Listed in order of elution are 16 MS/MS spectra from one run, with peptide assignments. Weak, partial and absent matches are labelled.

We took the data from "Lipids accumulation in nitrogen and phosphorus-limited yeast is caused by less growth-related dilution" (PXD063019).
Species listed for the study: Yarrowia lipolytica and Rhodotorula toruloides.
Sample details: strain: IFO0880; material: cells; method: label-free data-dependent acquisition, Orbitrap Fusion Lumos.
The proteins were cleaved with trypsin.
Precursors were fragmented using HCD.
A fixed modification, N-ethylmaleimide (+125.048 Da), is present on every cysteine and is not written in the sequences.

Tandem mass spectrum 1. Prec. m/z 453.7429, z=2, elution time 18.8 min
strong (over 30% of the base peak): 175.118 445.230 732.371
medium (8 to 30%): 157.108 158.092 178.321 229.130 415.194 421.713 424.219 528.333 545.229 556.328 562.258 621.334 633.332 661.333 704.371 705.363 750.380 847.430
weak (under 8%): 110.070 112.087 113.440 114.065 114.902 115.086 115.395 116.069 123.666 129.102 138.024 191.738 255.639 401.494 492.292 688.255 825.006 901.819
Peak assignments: {"y1": 175.118, "y4": 492.292, "y5": 621.334, "y6": 750.380, "b3": 415.194, "b4": 562.258, "b5": 661.333, "b6": 732.371, "y1-H2O": 157.108, "y1-NH3": 158.092, "y2-NH3": 229.130, "b4-NH3": 545.229, "a5": 633.332, "a6": 704.371, "parent-NH3 2+": 445.230, "immonium R-NH3": 112.087}
Likeliest peptide: REEFVAR (very high)
Modified residues: none | Calculated mass: 905.4719 Da | Mass error: -0.7 ppm | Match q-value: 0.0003

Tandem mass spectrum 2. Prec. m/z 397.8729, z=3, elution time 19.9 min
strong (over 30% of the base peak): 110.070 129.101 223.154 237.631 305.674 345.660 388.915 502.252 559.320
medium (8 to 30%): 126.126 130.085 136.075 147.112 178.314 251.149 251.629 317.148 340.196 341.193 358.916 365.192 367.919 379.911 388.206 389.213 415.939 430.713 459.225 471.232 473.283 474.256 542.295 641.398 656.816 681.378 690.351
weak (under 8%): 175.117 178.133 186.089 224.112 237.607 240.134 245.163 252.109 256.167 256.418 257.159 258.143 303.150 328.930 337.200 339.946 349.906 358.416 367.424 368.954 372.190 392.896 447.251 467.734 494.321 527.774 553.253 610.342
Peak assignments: {"y1": 147.112, "y4": 389.213, "y6": 559.320, "y7": 690.351, "y10 2+": 471.232, "y11 2+": 527.774, "b2": 251.149, "b4": 365.192, "b5": 502.252, "b5 2+": 251.629, "b6 2+": 317.148, "b7 2+": 345.660, "b9 2+": 430.713, "b10 2+": 459.225, "y1-H2O": 129.101, "y1-NH3": 130.085, "y2-H2O": 257.159, "y2-NH3": 258.143, "y4-NH3": 372.190, "y6-NH3": 542.295, "a2": 223.154, "a5": 474.256, "int. GQ": 186.089, "int. GGH": 252.109, "immonium H": 110.070}
Likeliest peptide: HIGGHMGLGGQK (very high)
Modified residues: none | Calculated mass: 1190.5979 Da | Mass error: -0.8 ppm | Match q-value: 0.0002 | Source protein: BY PROTMAP: gi|647402411|emb|CDR48665.1| RHTO0S19e01970g1_1 [Rhodosporidium toruloides] (FGENESH: predicted gene_13.231, A0A0K3CQ03) | Species: Rhodotorula toruloides

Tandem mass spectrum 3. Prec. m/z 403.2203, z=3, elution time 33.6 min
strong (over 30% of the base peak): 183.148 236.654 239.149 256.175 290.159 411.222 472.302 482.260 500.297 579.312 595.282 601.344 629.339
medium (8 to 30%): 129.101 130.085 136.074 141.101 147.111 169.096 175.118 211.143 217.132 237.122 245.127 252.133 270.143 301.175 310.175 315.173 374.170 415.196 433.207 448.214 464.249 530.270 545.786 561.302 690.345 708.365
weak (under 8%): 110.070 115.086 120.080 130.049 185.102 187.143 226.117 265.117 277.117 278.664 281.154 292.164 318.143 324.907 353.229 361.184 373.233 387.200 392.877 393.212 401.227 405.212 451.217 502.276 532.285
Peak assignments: {"y1": 147.111, "y2": 310.175, "y3": 411.222, "y4": 482.260, "y5": 579.312, "y5 2+": 290.159, "b2": 256.175, "b3": 353.229, "b4": 500.297, "b5": 629.339, "b5 2+": 315.173, "y1-H2O": 129.101, "y1-NH3": 130.085, "y2-H2O": 292.164, "y3-H2O": 393.212, "y4-H2O": 464.249, "y5-H2O": 561.302, "y5-H2O 2+": 281.154, "y6-H2O": 690.345, "y9-H2O 2+": 545.786, "b2-NH3": 239.149, "b2-NH3 2+": 120.080, "a4": 472.302, "a5": 601.344, "int. PA-CO": 141.101, "int. PA": 169.096, "int. PF-CO": 217.132, "int. TY-CO": 237.122, "int. PF": 245.127, "int. PAT-H2O": 252.133, "int. TY": 265.117, "int. PAT": 270.143, "int. FE": 277.117, "int. PFE": 374.170, "int. RPF": 401.227, "int. PATY": 433.207, "int. RPFE": 530.270, "immonium Y": 136.074}
Likeliest peptide: VRPFEPATYK (very high)
Modified residues: none | Calculated mass: 1206.6397 Da | Mass error: -0.5 ppm | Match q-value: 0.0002

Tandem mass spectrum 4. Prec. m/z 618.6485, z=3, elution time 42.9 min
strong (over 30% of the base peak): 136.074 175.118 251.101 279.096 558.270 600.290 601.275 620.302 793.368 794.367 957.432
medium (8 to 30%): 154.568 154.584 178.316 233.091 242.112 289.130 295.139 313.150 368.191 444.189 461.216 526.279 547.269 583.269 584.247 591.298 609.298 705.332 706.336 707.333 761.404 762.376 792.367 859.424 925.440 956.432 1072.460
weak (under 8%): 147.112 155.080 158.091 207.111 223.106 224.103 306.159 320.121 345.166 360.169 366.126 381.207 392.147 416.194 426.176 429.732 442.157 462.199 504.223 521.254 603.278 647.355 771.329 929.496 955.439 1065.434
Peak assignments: {"y1": 147.112, "y7": 647.355, "y8": 762.376, "y9": 925.440, "y11 2+": 547.269, "b5": 591.298, "b7": 761.404, "b7 2+": 381.207, "b8 2+": 429.732, "b9": 929.496, "immonium Y": 136.074}
Likeliest peptide: RHPAELGPAYDGAVAAMK (high)
Modified residues: none | Calculated mass: 1852.9254 Da | Mass error: -0.9 ppm | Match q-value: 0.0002

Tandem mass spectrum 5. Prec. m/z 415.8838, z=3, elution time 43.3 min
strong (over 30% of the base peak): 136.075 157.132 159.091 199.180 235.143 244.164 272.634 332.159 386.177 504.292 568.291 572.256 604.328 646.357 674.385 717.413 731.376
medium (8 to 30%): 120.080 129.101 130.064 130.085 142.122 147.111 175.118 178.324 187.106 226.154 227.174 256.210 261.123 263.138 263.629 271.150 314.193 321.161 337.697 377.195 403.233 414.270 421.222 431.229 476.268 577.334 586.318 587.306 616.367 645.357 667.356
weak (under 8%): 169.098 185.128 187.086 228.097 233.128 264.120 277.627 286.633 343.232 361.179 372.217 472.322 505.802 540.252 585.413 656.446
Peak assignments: {"y1": 147.111, "y2": 244.164, "y3": 343.232, "y4": 414.270, "y5": 577.334, "y6": 674.385, "y6 2+": 337.697, "b2": 271.150, "b3": 386.177, "b4": 572.256, "b4 2+": 286.633, "y1-H2O": 129.101, "y1-NH3": 130.085, "y2-H2O": 226.154, "b4-H2O 2+": 277.627, "int. PYA": 332.159, "int. PYAV": 431.229, "immonium Y": 136.075, "immonium W": 159.091}
Likeliest peptide: RNDWPYAVPK (very high)
Modified residues: none | Calculated mass: 1244.6302 Da | Mass error: -0.5 ppm | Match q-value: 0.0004

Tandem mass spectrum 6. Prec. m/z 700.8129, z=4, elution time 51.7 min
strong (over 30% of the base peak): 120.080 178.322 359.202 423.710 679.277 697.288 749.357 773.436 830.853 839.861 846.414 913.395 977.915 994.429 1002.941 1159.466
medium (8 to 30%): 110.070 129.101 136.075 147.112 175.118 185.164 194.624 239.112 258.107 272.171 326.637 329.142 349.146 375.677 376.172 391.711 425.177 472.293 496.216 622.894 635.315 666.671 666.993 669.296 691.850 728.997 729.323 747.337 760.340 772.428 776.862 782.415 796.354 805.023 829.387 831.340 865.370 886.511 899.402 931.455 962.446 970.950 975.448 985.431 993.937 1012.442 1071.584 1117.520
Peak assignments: {"y1": 147.112, "y5": 635.315, "y6": 749.357, "y7": 846.414, "y7 2+": 423.710, "y8": 975.448, "y16 2+": 1002.941, "b4": 425.177, "b5": 496.216, "b7": 697.288, "b7 2+": 349.146, "b8": 796.354, "b10": 1012.442, "b15 2+": 839.861, "b16 2+": 913.395, "b17 2+": 977.915, "y1-H2O": 129.101, "y7-CH4SO": 782.415, "y7-NH3": 829.387, "y7-CH4SO 2+": 391.711, "y16-H2O 2+": 993.937, "b7-H2O": 679.277, "b9-H2O": 865.370, "b10-H2O": 994.429, "b15-H2O 2+": 830.853, "b15-NH3 2+": 831.340, "a7": 669.296, "int. TH": 239.112, "immonium H": 110.070, "immonium F": 120.080}
Likeliest peptide: ASHEANSVSELTHSCFEPNNQM(+15.99)VK (high)
Modified residues: oxidation on M22 | Calculated mass: 2799.2228 Da | Mass error: -0.1 ppm | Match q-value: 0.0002

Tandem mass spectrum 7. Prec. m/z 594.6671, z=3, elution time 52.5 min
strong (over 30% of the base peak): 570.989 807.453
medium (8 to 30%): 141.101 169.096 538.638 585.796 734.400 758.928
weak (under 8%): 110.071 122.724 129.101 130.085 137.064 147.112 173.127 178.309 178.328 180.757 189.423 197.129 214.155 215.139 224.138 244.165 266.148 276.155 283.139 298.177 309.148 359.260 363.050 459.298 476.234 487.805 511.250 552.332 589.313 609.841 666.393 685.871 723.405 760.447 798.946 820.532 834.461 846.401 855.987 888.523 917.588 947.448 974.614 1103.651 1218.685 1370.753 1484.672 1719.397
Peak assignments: {"y1": 147.112, "y2": 244.165, "y7": 820.532, "y8": 917.588, "y8 2+": 459.298, "y9": 974.614, "y9 2+": 487.805, "y10": 1103.651, "y10 2+": 552.332, "y11": 1218.685, "y11 2+": 609.841, "y12 2+": 666.393, "y13 2+": 723.405, "y14 2+": 758.928, "y15 2+": 807.453, "y15 3+": 538.638, "y16 2+": 855.987, "y16 3+": 570.989, "b2": 169.096, "b3": 266.148, "y1-H2O": 129.101, "y1-NH3": 130.085, "y15-NH3 2+": 798.946, "a2": 141.101, "int. PAN": 283.139, "int. PANLD": 511.250}
Likeliest peptide: APPANLDEGPPLRPLPK (very high)
Modified residues: none | Calculated mass: 1780.9836 Da | Mass error: -2.3 ppm | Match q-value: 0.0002

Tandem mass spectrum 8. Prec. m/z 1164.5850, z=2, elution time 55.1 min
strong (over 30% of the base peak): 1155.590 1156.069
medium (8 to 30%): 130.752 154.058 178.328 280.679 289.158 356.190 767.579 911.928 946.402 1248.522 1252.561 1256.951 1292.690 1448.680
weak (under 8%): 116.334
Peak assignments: {"y11": 1292.690, "b3": 356.190, "b11": 1252.561, "b13": 1448.680, "b16-H2O 2+": 911.928, "parent-H2O 2+": 1155.590, "parent-NH3 2+": 1156.069}
Likeliest peptide: QNIVQMNHADTPVYQTVIEK (low)

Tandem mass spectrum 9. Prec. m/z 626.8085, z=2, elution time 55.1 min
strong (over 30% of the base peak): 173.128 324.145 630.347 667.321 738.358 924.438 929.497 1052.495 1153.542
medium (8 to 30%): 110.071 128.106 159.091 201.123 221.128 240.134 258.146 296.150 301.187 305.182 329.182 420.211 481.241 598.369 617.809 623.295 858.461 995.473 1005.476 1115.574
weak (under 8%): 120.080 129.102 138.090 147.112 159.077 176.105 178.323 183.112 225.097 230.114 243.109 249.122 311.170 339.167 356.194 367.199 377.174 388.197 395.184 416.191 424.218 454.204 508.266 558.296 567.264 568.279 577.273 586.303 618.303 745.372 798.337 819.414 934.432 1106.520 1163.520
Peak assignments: {"y1": 147.112, "y3": 367.199, "y4": 424.218, "y5": 481.241, "y6": 667.321, "y7": 738.358, "y8": 924.438, "y9": 995.473, "y10": 1052.495, "y11": 1153.542, "y11 2+": 577.273, "b2": 201.123, "b3": 258.146, "b4": 329.182, "b6": 586.303, "b11": 1106.520, "y1-H2O": 129.102, "y8-NH3 2+": 454.204, "b2-H2O": 183.112, "b3-H2O": 240.134, "b4-H2O": 311.170, "a2": 173.128, "a4": 301.187, "parent-H2O 2+": 617.809, "parent-NH3 2+": 618.303, "int. TG": 159.077, "int. TGA": 230.114, "int. TGAW": 416.191, "immonium W": 159.091}
Likeliest peptide: VTGAWAWGGGYK (very high)
Modified residues: none | Calculated mass: 1251.6037 Da | Mass error: -1.0 ppm | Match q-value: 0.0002
Further peaks fit a co-eluting peptide: HWALDPIDGTK, charge 2, m/z 626.82; its peaks: y3 305.182, b2 324.145, b3 395.184, y4 420.211, b4 508.266, b5 623.295, y6 630.347, y7 745.372, y8 858.461, y9 929.497, b9 1005.476, y10 1115.574

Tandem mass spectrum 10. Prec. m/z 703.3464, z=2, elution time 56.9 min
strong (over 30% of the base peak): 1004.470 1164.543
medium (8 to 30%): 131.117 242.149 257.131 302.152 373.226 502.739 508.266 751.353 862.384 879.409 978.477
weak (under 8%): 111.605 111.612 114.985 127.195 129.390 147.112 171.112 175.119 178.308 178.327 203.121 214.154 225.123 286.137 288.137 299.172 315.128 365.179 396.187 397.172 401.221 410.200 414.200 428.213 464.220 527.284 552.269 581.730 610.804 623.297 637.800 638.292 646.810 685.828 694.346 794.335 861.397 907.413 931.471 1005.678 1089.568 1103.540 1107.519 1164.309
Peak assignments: {"y1": 175.119, "y3": 508.266, "y4": 623.297, "y6": 751.353, "y7": 879.409, "y8": 978.477, "y9": 1107.519, "y10": 1164.543, "y11 2+": 646.810, "b2": 242.149, "b3": 299.172, "b4": 428.213, "b5": 527.284, "y7-H2O": 861.397, "y7-NH3": 862.384, "y11-H2O 2+": 637.800, "y11-NH3 2+": 638.292, "b2-NH3": 225.123, "b4-H2O": 410.200, "a2": 214.154, "parent-H2O 2+": 694.346, "int. QGE": 315.128, "int. QGEV": 414.200}
Likeliest peptide: LQGEVQGADFWR (very high)
Modified residues: none | Calculated mass: 1404.6786 Da | Mass error: -0.3 ppm | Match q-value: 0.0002
Further peaks fit a co-eluting peptide: LGMVPLNSEGMEK, charge 2, m/z 702.85; its peaks: y1 147.112, b2 171.112, b3 302.152, b4 401.221, y4 464.220, y7 794.335, y8 907.413, y9 1004.470, y10 1103.540

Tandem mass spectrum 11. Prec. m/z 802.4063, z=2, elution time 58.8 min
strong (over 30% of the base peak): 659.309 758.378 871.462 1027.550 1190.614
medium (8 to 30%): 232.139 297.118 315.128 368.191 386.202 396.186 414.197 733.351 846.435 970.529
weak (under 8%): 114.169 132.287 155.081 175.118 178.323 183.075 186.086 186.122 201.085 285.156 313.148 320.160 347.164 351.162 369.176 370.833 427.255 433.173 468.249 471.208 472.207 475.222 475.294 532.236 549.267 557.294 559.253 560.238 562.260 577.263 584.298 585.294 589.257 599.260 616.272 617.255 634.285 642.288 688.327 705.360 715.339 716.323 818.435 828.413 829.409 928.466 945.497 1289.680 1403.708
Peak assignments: {"y1": 175.118, "y2": 232.139, "y3": 347.164, "y4": 475.222, "y5": 562.260, "y6": 659.309, "y7": 758.378, "y8": 871.462, "y9": 970.529, "y10": 1027.550, "y11": 1190.614, "y12": 1289.680, "y13": 1403.708, "b2": 201.085, "b3": 315.128, "b4": 414.197, "b5": 577.263, "b6": 634.285, "b7": 733.351, "b8": 846.435, "b9": 945.497, "y6-NH3": 642.288, "b2-H2O": 183.075, "b3-H2O": 297.118, "b4-H2O": 396.186, "b5-H2O": 559.253, "b5-NH3": 560.238, "b6-H2O": 616.272, "b6-NH3": 617.255, "b7-H2O": 715.339, "b7-NH3": 716.323, "b8-H2O": 828.413, "b8-NH3": 829.409, "b9-NH3": 928.466, "a4": 386.202, "a5": 549.267, "a8": 818.435, "int. AN": 186.086, "int. ANV": 285.156, "int. PSQ": 313.148, "int. VYG": 320.160}
Likeliest peptide: EANVYGVLVPSQDGR (very high)
Modified residues: none | Calculated mass: 1602.8002 Da | Mass error: -1.3 ppm | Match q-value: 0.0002

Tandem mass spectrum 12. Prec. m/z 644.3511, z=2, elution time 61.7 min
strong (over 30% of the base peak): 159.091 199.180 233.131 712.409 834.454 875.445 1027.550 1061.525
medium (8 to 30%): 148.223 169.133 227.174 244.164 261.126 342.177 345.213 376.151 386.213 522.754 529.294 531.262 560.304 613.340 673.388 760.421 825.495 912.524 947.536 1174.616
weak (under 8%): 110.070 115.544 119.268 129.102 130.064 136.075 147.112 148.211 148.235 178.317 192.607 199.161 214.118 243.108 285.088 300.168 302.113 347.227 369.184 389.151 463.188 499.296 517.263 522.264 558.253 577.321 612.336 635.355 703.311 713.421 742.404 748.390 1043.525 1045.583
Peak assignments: {"y1": 147.112, "y2": 244.164, "y3": 345.213, "y5": 560.304, "y6": 673.388, "y7": 760.421, "y8": 875.445, "y9": 1061.525, "y9 2+": 531.262, "y10": 1174.616, "b2": 227.174, "y1-H2O": 129.102, "y7-H2O": 742.404, "y9-H2O": 1043.525, "y9-H2O 2+": 522.264, "y9-NH3 2+": 522.754, "a2": 199.180, "parent-H2O 2+": 635.355, "int. LW": 300.168, "int. WD": 302.113, "immonium W": 159.091}
Likeliest peptide: ILWDSISQTPK (very high)
Modified residues: none | Calculated mass: 1286.6871 Da | Mass error: +0.5 ppm | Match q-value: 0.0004

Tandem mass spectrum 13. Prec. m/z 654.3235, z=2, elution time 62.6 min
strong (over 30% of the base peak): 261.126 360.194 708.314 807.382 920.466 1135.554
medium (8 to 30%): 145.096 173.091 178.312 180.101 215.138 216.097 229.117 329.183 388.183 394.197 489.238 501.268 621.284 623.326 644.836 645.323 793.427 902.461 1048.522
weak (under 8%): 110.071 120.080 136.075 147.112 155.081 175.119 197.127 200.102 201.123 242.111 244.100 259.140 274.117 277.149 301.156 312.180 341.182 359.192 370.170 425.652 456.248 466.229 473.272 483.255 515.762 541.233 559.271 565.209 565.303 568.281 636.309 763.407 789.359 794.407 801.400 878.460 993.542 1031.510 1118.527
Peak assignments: {"y1": 175.119, "y4": 621.284, "y5": 708.314, "y6": 807.382, "y7": 920.466, "y8": 1048.522, "y9": 1135.554, "y9 2+": 568.281, "b2": 173.091, "b4": 388.183, "b5": 501.268, "y7-H2O": 902.461, "y8-NH3": 1031.510, "y8-H2O 2+": 515.762, "y9-NH3": 1118.527, "y9-H2O 2+": 559.271, "b2-H2O": 155.081, "b3-H2O": 242.111, "b4-H2O": 370.170, "b5-H2O": 483.255, "a2": 145.096, "a5": 473.272, "parent-H2O 2+": 645.323, "int. SQ": 216.097, "int. SQL": 329.183, "immonium F": 120.080}
Likeliest peptide: ATSQLVSCFAR (very high)
Modified residues: only the fixed ones | Calculated mass: 1306.6340 Da | Mass error: -1.2 ppm | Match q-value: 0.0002

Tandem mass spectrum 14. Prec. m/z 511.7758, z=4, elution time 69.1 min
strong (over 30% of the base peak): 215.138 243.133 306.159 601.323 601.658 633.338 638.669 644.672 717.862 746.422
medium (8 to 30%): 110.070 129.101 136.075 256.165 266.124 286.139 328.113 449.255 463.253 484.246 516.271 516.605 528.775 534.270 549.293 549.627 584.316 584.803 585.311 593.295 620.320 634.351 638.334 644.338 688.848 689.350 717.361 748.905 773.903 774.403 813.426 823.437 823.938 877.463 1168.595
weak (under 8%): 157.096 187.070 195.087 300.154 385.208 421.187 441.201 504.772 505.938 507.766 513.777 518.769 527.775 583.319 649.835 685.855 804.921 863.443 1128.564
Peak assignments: {"y2": 306.159, "y3": 421.187, "y4": 534.270, "y5": 633.338, "y6": 746.422, "y7": 877.463, "y8 2+": 507.766, "y10": 1168.595, "y10 2+": 584.803, "y11 2+": 620.320, "y12 2+": 688.848, "y13 2+": 717.361, "y14 2+": 773.903, "y14 3+": 516.271, "y15 2+": 823.437, "y15 3+": 549.293, "y17 3+": 601.323, "y18 3+": 644.338, "b2": 243.133, "b3": 300.154, "b12 2+": 584.316, "b13 2+": 649.835, "a2": 215.138, "int. GV-CO": 129.101, "int. GV": 157.096, "int. EG": 187.070, "int. GH": 195.087, "int. GVV": 256.165, "int. GHA": 266.124, "int. EGV": 286.139, "int. EGVV": 385.208, "immonium H": 110.070, "y14 3+ M+1": 516.605, "y15 3+ M+1": 549.627, "y17 3+ M+1": 601.658, "y18 3+ M+1": 644.672, "y12 2+ M+1": 689.350, "y13 2+ M+1": 717.862, "y14 2+ M+1": 774.403, "y15 2+ M+1": 823.938}
Likeliest peptide: IEGVVLGHAPGHMLVLDMR (very high)
Modified residues: none | Calculated mass: 2043.0758 Da | Mass error: -0.8 ppm | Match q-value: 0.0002

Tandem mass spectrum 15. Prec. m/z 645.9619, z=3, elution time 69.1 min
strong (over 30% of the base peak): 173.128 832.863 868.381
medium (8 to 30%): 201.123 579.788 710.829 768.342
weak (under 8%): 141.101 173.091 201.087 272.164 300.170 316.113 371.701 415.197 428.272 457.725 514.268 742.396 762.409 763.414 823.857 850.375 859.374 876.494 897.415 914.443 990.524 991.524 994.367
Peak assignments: {"y3": 428.272, "y7": 742.396, "y7 2+": 371.701, "y9": 914.443, "y9 2+": 457.725, "y10 2+": 514.268, "y11 2+": 579.788, "y13 2+": 710.829, "y14 2+": 768.342, "y16 2+": 868.381, "b2": 201.123, "b3": 272.164, "b16 2+": 832.863, "y9-NH3": 897.415, "y16-H2O 2+": 859.374, "b16-H2O 2+": 823.857, "a2": 173.128, "int. AE-CO": 173.091, "int. AE": 201.087, "int. AED": 316.113}
Likeliest peptide: SLAEDMMMLGDAGADRPR (very high)
Modified residues: none | Calculated mass: 1934.8649 Da | Mass error: -0.5 ppm | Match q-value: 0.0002

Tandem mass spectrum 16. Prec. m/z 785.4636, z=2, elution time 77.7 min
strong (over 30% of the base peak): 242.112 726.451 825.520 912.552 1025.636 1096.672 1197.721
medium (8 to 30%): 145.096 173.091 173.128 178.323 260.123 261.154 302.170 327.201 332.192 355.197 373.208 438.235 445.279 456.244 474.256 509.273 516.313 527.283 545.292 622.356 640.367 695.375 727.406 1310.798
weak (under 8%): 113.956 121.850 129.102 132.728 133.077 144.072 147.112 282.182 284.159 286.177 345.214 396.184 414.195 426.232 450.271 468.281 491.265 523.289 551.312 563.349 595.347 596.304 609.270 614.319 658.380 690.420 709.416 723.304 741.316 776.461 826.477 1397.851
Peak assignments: {"y1": 147.112, "y2": 261.154, "y3": 332.192, "y4": 445.279, "y5": 516.313, "y7": 726.451, "y8": 825.520, "y9": 912.552, "y10": 1025.636, "y11": 1096.672, "y12": 1197.721, "y13": 1310.798, "b2": 173.091, "b3": 260.123, "b4": 373.208, "b5": 474.256, "b6": 545.292, "b7": 658.380, "y1-H2O": 129.102, "y14-H2O 2+": 690.420, "b3-H2O": 242.112, "b4-H2O": 355.197, "b5-H2O": 456.244, "b6-H2O": 527.283, "b7-H2O": 640.367, "b8-H2O": 727.406, "a2": 145.096, "a4": 345.214, "parent-H2O 2+": 776.461, "int. PIA": 282.182, "int. SVP": 284.159, "int. ITA": 286.177, "int. SIT": 302.170}
Likeliest peptide: TASITALSVPIAIANK (very high)
Modified residues: none | Calculated mass: 1568.9138 Da | Mass error: -0.7 ppm | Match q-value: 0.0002